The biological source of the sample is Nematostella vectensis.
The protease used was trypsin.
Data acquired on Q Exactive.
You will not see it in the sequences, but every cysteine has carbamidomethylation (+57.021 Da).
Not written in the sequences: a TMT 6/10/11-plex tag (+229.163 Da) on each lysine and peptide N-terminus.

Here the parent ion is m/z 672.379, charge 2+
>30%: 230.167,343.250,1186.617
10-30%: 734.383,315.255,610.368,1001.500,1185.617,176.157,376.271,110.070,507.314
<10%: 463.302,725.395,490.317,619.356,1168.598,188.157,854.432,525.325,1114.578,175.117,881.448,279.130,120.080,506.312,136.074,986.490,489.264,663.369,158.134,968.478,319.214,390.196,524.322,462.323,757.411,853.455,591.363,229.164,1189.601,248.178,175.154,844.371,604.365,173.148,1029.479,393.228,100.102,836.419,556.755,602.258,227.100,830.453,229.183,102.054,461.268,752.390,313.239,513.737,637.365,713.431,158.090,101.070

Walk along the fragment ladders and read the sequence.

For the precursor at m/z 672.379 in charge state 2+, the neutral mass is 1342.743 Da.

Take water plus a proton (19.018) as the start and read the y series from the C-terminus:
y1 376.271: +357.253 = K(+229.16)
y2 463.302: +87.031 = S
y3 610.368: +147.066 = F
y4 725.395: +115.027 = D
y5 854.432: +129.037 = E
y6 1001.500: +147.068 = F
What remains between the final y ion and the whole peptide (MH+)? 342.25 = L/I with the terminal +229.16

b series from the N-terminal end, starting value H+ (1.007):
b1 343.250: +342.243 = L/I with the terminal +229.16
b2 490.317: +147.067 = F
b3 619.356: +129.039 = E
b4 734.383: +115.027 = D
b5 881.448: +147.065 = F
b6 968.478: +87.030 = S
From the final b ion to the whole peptide (MH+ minus water): 357.26 = K(+229.16)

It matches LFEDFSK, which is 1342.754 Da by calculation. The ladders do not distinguish L from I.

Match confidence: 99%
Peaks accounted for: tag ion = 230.167; b1 = 343.250; b4 = 734.383; a1 = 315.255; y3 = 610.368; y6 = 1001.500; y1 = 376.271; y2 = 463.302; y4 = 725.395; b2 = 490.317; b3 = 619.356; y5 = 854.432; b5 = 881.448; immonium F = 120.080; prec-H2O++ = 663.369; b6 = 968.478; a2 = 462.323; a5 = 853.455; a3 = 591.363; y5-H2O = 836.419; immonium E = 102.054